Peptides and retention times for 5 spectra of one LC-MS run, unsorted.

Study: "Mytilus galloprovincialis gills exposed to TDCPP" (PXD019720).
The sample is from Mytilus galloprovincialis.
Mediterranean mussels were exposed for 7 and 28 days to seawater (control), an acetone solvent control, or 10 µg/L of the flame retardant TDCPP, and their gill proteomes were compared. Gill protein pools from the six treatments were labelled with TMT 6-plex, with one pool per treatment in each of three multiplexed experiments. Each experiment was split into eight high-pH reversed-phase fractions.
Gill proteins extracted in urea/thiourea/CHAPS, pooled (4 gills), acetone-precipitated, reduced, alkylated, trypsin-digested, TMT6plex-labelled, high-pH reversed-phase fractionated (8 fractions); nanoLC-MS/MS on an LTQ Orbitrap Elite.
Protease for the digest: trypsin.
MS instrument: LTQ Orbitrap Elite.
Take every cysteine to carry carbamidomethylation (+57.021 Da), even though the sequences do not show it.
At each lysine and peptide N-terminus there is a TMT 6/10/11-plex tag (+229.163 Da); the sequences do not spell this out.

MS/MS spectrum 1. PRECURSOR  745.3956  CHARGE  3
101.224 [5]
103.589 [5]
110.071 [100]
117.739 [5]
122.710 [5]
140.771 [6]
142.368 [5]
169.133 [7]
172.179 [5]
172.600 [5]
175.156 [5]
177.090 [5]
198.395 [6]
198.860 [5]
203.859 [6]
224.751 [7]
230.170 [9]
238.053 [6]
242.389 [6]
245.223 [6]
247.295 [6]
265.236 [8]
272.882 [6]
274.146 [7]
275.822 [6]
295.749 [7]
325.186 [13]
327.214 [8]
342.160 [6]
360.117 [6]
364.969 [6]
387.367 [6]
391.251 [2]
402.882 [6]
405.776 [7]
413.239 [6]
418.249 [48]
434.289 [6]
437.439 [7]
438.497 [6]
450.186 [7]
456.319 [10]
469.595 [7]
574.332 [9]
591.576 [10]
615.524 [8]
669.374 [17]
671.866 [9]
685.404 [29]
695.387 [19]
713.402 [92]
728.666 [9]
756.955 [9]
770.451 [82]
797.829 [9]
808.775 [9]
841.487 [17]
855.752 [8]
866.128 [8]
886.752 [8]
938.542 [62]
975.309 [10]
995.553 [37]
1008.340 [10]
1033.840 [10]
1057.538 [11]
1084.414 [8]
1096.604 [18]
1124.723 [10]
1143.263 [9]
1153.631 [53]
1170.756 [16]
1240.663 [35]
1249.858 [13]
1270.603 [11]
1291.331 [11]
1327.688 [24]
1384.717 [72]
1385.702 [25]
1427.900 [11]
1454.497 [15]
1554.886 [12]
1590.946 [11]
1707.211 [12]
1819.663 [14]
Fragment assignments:
- 574.332: y5
- 770.451: y7
- 841.487: y8
- 938.542: y9
- 995.553: y10
- 1096.604: y11
- 1153.631: y12
- 1240.663: y13
- 1327.688: y14
- 1384.717: y15
- 418.249: b2
- 713.402: b5
- 695.387: b5-H2O
- 685.404: a5
- 325.186: int. PVQ
- 110.071: imm(H)
- 230.170: tag ion
Sequences that fit:
1. TSPPTHGSSGTGPAPVQISAR (confidence 99%)
tR = 66.6 min

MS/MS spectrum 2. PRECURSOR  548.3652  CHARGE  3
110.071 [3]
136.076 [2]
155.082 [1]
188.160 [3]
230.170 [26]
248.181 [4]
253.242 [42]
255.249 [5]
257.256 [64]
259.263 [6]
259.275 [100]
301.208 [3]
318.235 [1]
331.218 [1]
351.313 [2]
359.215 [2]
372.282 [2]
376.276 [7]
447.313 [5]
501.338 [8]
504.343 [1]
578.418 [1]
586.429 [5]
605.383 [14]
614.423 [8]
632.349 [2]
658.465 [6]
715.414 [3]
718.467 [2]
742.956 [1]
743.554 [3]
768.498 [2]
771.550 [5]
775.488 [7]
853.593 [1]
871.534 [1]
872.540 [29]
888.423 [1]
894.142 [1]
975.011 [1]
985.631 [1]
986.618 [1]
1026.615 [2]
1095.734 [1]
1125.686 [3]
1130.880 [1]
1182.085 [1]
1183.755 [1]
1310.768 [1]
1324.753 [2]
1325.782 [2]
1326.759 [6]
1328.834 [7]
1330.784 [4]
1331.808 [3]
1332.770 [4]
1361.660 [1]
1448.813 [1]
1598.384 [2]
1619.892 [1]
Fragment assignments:
- 376.276: y1
- 447.313: y2
- 605.383: y4
- 718.467: y5
- 775.488: y6
- 872.540: y7
- 985.631: y8
- 301.208: b1
- 658.465: b2
- 771.550: b3
- 1095.734: b7
- 743.554: a3
- 230.170: tag ion
Sequences that fit:
1. AKIPGIGTAK (confidence 99%)
tR = 94.6 min

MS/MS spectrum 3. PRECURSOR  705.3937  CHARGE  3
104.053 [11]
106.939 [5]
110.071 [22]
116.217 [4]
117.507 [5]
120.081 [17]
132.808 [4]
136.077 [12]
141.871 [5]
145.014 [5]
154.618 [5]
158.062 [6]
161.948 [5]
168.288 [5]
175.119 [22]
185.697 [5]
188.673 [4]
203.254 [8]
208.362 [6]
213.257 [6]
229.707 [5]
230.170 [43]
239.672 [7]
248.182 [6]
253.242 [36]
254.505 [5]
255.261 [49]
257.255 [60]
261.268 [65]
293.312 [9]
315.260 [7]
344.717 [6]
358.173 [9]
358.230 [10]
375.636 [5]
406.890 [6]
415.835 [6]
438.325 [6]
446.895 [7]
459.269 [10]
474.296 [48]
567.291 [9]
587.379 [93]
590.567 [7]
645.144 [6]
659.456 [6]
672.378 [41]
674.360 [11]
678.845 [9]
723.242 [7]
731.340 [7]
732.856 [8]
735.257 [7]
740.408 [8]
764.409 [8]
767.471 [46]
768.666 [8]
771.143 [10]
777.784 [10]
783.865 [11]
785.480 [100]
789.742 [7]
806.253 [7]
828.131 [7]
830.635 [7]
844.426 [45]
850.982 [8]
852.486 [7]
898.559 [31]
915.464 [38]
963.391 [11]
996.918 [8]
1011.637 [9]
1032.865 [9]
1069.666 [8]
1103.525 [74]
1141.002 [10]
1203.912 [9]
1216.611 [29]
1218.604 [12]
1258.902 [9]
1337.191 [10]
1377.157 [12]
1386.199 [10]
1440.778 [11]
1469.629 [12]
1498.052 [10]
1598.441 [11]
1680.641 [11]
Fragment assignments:
- 175.119: y1
- 459.269: y4
- 672.378: y6
- 844.426: y8
- 915.464: y9
- 1103.525: y11
- 1216.611: y12
- 474.296: b2
- 587.379: b3
- 785.480: b5
- 898.559: b6
- 767.471: b5-H2O
- 315.260: a1
- 104.053: imm(M)
- 230.170: tag ion
Sequences that fit:
1. LMLPTILGMAGDNVANVR (confidence 99%)
tR = 211.3 min

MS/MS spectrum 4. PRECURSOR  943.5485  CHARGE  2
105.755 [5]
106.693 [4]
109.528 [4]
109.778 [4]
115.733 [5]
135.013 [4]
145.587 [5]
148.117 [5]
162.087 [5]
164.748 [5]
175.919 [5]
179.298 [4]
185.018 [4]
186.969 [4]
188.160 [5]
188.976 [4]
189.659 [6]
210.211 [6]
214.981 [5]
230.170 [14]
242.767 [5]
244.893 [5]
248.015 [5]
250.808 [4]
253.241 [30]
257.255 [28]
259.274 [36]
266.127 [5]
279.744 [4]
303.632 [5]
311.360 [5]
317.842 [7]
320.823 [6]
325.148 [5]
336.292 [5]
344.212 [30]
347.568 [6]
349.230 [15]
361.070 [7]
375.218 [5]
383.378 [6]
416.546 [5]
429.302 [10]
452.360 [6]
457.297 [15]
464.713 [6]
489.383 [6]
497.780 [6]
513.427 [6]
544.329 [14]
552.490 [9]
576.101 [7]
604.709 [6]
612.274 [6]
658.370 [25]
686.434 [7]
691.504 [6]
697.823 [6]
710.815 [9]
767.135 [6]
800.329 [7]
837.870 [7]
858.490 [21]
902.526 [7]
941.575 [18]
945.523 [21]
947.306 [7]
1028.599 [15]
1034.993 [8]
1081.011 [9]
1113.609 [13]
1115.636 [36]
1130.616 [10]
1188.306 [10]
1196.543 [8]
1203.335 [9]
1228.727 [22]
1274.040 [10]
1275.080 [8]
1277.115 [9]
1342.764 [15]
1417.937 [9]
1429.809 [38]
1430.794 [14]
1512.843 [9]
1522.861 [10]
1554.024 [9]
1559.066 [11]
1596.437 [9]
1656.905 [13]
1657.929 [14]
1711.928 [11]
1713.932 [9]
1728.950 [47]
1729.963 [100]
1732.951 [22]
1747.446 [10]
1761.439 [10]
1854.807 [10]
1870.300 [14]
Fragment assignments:
- 941.575: y9
- 1028.599: y10
- 1115.636: y11
- 1228.727: y12
- 1342.764: y13
- 1429.809: y14
- 344.212: b1
- 457.297: b2
- 544.329: b3
- 658.370: b4
- 858.490: b6
- 945.523: b7
- 1113.609: b9
- 429.302: a2
- 230.170: tag ion
Sequences that fit:
1. NLSNLSSPAITSIALR (confidence 99%)
tR = 156.3 min

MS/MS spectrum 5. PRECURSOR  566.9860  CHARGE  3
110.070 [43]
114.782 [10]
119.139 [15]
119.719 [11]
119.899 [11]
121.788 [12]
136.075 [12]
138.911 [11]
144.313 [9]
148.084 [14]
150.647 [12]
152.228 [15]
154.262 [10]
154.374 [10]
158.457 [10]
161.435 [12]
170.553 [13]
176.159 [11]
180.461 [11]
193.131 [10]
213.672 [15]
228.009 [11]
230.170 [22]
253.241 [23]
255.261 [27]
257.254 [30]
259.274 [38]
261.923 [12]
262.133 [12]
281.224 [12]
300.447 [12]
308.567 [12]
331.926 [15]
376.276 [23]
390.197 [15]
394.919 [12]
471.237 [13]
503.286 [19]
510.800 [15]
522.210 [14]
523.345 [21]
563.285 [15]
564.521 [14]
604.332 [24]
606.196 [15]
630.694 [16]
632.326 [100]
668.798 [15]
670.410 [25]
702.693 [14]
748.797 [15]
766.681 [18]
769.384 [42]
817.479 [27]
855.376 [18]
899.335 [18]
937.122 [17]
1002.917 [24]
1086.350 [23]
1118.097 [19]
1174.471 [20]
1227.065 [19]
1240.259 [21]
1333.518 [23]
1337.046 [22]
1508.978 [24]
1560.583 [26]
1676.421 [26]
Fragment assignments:
- 376.276: y1
- 523.345: y2
- 670.410: y3
- 817.479: y4
- 390.197: b1
- 503.286: b2
- 632.326: b3
- 769.384: b4
- 604.332: a3
- 110.070: imm(H)
- 230.170: tag ion
Sequences that fit:
1. CLEHLFFFK (confidence 99%)
tR = 167.6 min